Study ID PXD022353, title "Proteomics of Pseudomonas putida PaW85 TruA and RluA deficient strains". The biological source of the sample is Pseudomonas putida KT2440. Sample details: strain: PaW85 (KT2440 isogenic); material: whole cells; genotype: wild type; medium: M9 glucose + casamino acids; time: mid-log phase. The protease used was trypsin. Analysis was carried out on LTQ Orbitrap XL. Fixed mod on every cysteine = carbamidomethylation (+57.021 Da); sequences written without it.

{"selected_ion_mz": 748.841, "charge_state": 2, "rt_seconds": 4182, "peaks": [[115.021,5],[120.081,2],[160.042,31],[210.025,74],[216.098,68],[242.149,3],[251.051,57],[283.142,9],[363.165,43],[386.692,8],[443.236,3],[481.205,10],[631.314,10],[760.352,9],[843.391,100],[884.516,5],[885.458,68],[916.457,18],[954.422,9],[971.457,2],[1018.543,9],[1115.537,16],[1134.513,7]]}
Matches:
- TNFYQPDANGQNK (90%)
Modifications: none
Molecular formula: C64H93N19O23
Intensity explained: 43%
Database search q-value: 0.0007
Neutral mass: 1495.667 Da
Order not fixed by the main ion series: T1-N2, P6-D7, A8-K13
Peak annotations: 631.31: y6 | 843.39: y8 | 971.46: y9 | 1134.51: y10 | 216.10: b2 | 363.17: b3 | 954.42: y9-NH3 | 120.08: F immonium